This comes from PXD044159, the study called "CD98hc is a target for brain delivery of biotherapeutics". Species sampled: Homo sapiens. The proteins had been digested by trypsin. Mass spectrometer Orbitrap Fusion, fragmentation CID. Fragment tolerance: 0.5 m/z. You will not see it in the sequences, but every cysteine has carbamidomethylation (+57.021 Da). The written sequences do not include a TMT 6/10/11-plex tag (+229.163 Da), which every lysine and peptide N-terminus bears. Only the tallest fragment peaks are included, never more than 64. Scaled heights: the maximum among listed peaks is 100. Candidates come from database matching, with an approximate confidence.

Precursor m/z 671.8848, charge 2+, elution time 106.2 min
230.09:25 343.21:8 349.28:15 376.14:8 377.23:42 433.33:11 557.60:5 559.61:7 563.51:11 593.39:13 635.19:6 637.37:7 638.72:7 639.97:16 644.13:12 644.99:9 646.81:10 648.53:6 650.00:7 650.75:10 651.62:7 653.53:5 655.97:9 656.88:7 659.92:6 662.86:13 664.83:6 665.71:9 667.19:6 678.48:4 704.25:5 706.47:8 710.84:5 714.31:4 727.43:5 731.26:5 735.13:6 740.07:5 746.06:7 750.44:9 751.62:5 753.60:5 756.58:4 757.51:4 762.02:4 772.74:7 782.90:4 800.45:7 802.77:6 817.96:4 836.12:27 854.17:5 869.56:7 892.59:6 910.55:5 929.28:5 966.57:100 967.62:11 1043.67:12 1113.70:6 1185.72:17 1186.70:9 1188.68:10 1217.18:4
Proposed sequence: FPYLCGK [0.99]
Modified residues: only the fixed ones; Monoisotopic mass: 1341.7521 Da; Cleavages seen: 5 of 6; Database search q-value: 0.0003; Taxon: Homo sapiens; Measured neutral mass: 1341.755 Da
Identified fragments:
230.09 25 n/a
343.21 8 n/a
349.28 15 a1
376.14 8 n/a
377.23 42 b1
433.33 11 y2
557.60 5 n/a
559.61 7 n/a
563.51 11 n/a
593.39 13 y3
635.19 6 n/a
637.37 7 b3
638.72 7 n/a
639.97 16 n/a
644.13 12 n/a
644.99 9 n/a
646.81 10 n/a
648.53 6 n/a
650.00 7 n/a
650.75 10 n/a
651.62 7 n/a
653.53 5 n/a
655.97 9 n/a
656.88 7 n/a
659.92 6 n/a
662.86 13 parent-H2O 2+
664.83 6 n/a
665.71 9 n/a
667.19 6 n/a
678.48 4 n/a
704.25 5 n/a
706.47 8 y4
710.84 5 n/a
714.31 4 n/a
727.43 5 n/a
731.26 5 n/a
735.13 6 n/a
740.07 5 n/a
746.06 7 n/a
750.44 9 b4
751.62 5 b4 13C
753.60 5 n/a
756.58 4 n/a
757.51 4 n/a
762.02 4 n/a
772.74 7 n/a
782.90 4 n/a
800.45 7 n/a
802.77 6 n/a
817.96 4 n/a
836.12 27 n/a
854.17 5 n/a
869.56 7 y5
892.59 6 b5-H2O
910.55 5 b5
929.28 5 n/a
966.57 100 y6
967.62 11 n/a
1043.67 12 n/a
1113.70 6 n/a
1185.72 17 n/a
1186.70 9 n/a
1188.68 10 n/a
1217.18 4 n/a